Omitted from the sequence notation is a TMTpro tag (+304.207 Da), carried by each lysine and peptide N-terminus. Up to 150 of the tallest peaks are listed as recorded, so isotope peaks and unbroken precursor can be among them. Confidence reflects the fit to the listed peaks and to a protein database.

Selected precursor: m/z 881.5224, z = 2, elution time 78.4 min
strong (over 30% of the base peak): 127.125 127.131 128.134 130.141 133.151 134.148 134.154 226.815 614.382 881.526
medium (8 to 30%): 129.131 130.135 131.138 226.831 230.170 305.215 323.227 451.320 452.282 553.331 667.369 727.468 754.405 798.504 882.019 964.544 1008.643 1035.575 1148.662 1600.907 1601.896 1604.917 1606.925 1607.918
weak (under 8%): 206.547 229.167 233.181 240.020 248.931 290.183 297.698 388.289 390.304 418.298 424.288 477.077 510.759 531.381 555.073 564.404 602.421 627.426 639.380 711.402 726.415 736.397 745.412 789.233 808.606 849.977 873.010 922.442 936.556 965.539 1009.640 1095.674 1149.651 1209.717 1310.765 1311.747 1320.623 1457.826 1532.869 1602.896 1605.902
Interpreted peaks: 451.32: y1, 614.38: y2, 727.47: y3, 798.50: y4, 1008.64: y6, 1095.67: y7, 1209.72: y8, 1310.77: y9, 452.28: b1, 553.33: b2, 667.37: b3, 754.41: b4, 964.54: b6, 1035.58: b7, 1148.66: b8, 736.40: b4-18, 424.29: a1, 639.38: a3, 726.42: a4, 873.01: p-17^2, 881.53: p^2, 305.22: intact tag, 127.13: reporter ion, 127.13: reporter ion, 128.13: reporter ion, 129.13: reporter ion, 130.14: reporter ion, 130.14: reporter ion, 131.14: reporter ion, 133.15: reporter ion, 134.15: reporter ion, 134.15: reporter ion, 1009.64: y6 M+1
Proposed peptides:
1. FTNSPLAIYK (0.99)
Calculated monoisotopic mass: 1761.0322 Da | Mass error: -1.1 ppm | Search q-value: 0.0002 | Order not shown by the fragments: P5-L6

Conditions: Digestion enzyme: trypsin. What were the spectra measured on? Orbitrap Fusion Lumos.